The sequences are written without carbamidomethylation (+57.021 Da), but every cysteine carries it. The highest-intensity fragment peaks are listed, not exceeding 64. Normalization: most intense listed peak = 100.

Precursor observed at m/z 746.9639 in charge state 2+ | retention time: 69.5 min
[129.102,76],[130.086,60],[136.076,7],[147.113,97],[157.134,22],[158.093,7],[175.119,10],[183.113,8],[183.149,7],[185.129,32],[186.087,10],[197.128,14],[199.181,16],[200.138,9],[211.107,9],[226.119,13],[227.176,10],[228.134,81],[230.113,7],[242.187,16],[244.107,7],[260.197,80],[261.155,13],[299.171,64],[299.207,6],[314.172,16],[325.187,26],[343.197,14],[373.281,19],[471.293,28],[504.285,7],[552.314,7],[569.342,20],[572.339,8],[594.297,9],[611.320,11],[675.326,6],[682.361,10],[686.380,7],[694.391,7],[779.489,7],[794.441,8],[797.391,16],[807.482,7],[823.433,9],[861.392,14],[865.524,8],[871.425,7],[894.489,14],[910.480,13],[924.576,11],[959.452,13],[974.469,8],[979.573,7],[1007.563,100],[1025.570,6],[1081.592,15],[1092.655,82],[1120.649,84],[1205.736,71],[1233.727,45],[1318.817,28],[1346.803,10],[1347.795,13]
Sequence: IAEVRPQVGGIILK
Confidence: confident, 99%
Modified residues: none
Theoretical neutral mass: 1491.9137 Da
Mass error: -0.3 ppm
Intensity explained: 71%
Bonds covered: 7 of 13
Protein match: Multidrug efflux protein (acrA, B4EU70)
Protein's organism: Proteus mirabilis
Precursor neutral mass: 1491.913 Da
Order taken from the database: I1-A2, V4-R5, P6-G10
Peak annotations:
[129.102,76] (y1-H2O),[130.086,60] (y1-NH3),[136.076,7] (?),[147.113,97] (y1),[157.134,22] (a2),[158.093,7] (?),[175.119,10] (?),[183.113,8] (?),[183.149,7] (?),[185.129,32] (b2),[186.087,10] (?),[197.128,14] (?),[199.181,16] (internal-II-CO),[200.138,9] (internal-QV-CO),[211.107,9] (?),[226.119,13] (internal-PQ),[227.176,10] (internal-II),[228.134,81] (internal-QV),[230.113,7] (?),[242.187,16] (y2-H2O),[244.107,7] (?),[260.197,80] (y2),[261.155,13] (?),[299.171,64] (?),[299.207,6] (?),[314.172,16] (b3),[325.187,26] (internal-PQV),[343.197,14] (?),[373.281,19] (y3),[471.293,28] (?),[504.285,7] (b10++),[552.314,7] (b5-NH3),[569.342,20] (b5),[572.339,8] (?),[594.297,9] (?),[611.320,11] (?),[675.326,6] (?),[682.361,10] (?),[686.380,7] (?),[694.391,7] (?),[779.489,7] (?),[794.441,8] (?),[797.391,16] (?),[807.482,7] (?),[823.433,9] (?),[861.392,14] (?),[865.524,8] (?),[871.425,7] (?),[894.489,14] (?),[910.480,13] (?),[924.576,11] (?),[959.452,13] (?),[974.469,8] (?),[979.573,7] (a10),[1007.563,100] (b10),[1025.570,6] (?),[1081.592,15] (?),[1092.655,82] (a11),[1120.649,84] (b11),[1205.736,71] (a12),[1233.727,45] (b12),[1318.817,28] (a13),[1346.803,10] (b13),[1347.795,13] (b13 M+1)

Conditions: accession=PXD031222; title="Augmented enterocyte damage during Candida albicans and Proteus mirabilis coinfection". Species listed for the study: Candida albicans and Proteus mirabilis HI4320. Recorded for this sample: strain: HI4320; medium: KBM cell culture medium; treatment: none (unconditioned medium); time: 5 h. Proteins were proteolysed with trypsin. Source instrument: Q Exactive HF.